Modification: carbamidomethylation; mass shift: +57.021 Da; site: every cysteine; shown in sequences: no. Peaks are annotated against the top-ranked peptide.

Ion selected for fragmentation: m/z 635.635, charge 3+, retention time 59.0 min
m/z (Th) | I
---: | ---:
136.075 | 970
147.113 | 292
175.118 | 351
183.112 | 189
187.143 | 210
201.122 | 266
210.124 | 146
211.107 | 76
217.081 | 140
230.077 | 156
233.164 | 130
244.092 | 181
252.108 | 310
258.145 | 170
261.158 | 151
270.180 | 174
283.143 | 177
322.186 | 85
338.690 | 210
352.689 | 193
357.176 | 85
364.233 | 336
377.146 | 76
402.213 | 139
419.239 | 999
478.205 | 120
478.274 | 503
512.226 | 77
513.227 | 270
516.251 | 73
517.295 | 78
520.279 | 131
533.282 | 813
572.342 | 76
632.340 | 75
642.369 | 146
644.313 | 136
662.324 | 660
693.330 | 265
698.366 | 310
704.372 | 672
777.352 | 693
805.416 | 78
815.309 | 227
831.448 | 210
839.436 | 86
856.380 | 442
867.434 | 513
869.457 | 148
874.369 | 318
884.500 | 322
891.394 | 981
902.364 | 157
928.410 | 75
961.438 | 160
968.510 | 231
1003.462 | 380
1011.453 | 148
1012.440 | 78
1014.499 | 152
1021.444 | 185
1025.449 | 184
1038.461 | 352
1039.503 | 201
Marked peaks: 136.075 immonium Y | 175.118 y1 | 210.124 y3(2+) | 230.077 int(ND) | 244.092 int(EN) | 252.108 int(HN) | 322.186 y2 | 352.689 b6(2+) | 364.233 b3 | 377.146 int(FND) | 402.213 y3-NH3 | 419.239 y3 | 478.205 int(HNPE) | 478.274 b4 | 516.251 y4-NH3 | 533.282 y4 | 644.313 y5-H2O | 662.324 y5 | 704.372 b6 | 777.352 y6 | 839.436 a7 | 867.434 b7 | 874.369 y7-NH3 | 891.394 y7 | 1014.499 b8 | 1021.444 y8-NH3 | 1038.461 y8
Ranking: {"LIHNPEYFNDENPFR": 0.99}
Mods: none | Intensity explained: 60% | Cleavages seen: 11 of 14 | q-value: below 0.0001 | Protein match: Calnexin (100124226, A0A7M7QIR3) | Location: 393-407 | Observed mass: 1903.883 Da

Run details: The sample derives from Nasonia vitripennis. Digest: trypsin. The measurements were made on Q Exactive HF.